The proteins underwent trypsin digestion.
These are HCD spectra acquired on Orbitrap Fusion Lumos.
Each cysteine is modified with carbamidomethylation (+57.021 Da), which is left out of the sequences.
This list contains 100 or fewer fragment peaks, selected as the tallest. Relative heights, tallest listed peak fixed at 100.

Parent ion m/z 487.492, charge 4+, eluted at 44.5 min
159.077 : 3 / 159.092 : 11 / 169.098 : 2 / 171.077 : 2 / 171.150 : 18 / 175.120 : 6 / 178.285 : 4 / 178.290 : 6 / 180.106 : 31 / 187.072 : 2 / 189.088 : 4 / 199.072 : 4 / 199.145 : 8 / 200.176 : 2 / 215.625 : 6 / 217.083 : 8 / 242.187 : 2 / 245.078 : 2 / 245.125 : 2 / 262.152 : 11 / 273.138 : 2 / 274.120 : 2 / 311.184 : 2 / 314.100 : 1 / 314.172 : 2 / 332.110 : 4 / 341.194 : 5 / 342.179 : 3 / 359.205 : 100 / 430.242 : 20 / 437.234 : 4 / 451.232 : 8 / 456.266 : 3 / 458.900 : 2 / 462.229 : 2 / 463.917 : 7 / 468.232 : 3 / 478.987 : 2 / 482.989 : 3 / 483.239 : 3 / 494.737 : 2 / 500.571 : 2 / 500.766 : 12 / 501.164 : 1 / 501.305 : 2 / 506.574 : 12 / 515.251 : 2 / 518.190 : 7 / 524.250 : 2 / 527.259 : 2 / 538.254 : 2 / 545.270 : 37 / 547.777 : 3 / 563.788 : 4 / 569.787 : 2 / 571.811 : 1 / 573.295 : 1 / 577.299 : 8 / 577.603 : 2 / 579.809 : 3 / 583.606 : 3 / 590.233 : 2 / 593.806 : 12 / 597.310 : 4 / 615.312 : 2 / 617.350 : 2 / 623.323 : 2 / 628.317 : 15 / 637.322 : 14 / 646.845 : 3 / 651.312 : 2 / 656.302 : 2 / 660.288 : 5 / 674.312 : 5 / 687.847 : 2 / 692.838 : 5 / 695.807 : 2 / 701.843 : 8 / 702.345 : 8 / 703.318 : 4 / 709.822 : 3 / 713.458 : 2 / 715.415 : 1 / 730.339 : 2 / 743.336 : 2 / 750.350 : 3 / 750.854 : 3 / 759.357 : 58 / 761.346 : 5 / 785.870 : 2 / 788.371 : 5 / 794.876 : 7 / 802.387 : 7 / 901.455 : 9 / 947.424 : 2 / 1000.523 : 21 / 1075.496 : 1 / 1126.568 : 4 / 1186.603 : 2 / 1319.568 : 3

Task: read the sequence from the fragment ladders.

Precursor m/z 487.492 at 4+ works out to 1945.939 Da neutral mass.

y ladder as read from the C-terminus, with water plus a proton (19.018) as the base:
y1 175.120: +156.102 = R
y2 262.152: +87.032 = S
y3 359.205: +97.053 = P
y4 430.242: +71.037 = A
y5 545.270: +115.028 = D
y6 674.312: +129.042 = E
y7 761.346: +87.034 = S
y8 947.424: +186.078 = W
What remains between the final y ion and the whole peptide (MH+)? 999.52 = a gap that this step does not resolve

b-ion series, N-terminus onward, starting at 1.007 (a proton):
b2 199.145: +198.138 = possibly V + V
b3 314.172: +115.027 = D
b? 651.312: +337.140 = a gap that this step does not resolve
b? 788.371: +137.059 = H
b? 901.455: +113.084 = L/I
b? 1000.523: +99.068 = V
b? 1186.603: +186.080 = W

Together the steps give [198.138 Da]D[337.140 Da]HLVWSEDAPSR, with each open stretch written as its mass. Each L may be isoleucine.

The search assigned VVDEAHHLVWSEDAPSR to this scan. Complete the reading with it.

- VV: calculated 198.137, observed 198.138
- EAH: calculated 337.139, observed 337.140
Whole peptide: calculated 1945.928 Da, measured 1945.939.

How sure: very high, 99%
Peak labels:
359.205 y3
759.357 b13^2+
545.270 y5
180.106 y3^2+
1000.523 b9
430.242 y4
171.150 a2
628.317 b11-18^2+
637.322 b11^2+
593.806 b10^2+
506.574 b13^3+
500.766 b9^2+
262.152 y2
159.092 W immonium
901.455 b8
702.345 b12^2+ isotope
701.843 b12^2+
199.145 b2
217.083 internal-SE
451.232 b8^2+
518.190 internal-WSED
794.876 b14^2+
175.120 y1
215.625 y4^2+
761.346 y7
788.371 b7
692.838 b12-18^2+
674.312 y6
341.194 y3-18
189.088 internal-SE-28
199.072 internal-SE-18
332.110 internal-SED
468.232 b12^3+
583.606 y15^3+
342.179 y3-17
750.854 b13-18^2+ isotope
159.077 internal-DA-28
483.239 prec-17^4+
750.350 b13-18^2+
482.989 prec-18^4+
187.072 internal-DA
656.302 y6-18
245.078 internal-DE
527.259 y5-18
1186.603 b10
651.312 b6
274.120 internal-WS
947.424 y8
273.138 y5^2+
785.870 b14-18^2+
314.172 b3
743.336 y7-18
245.125 y2-17
169.098 internal-AP
314.100 internal-SED-18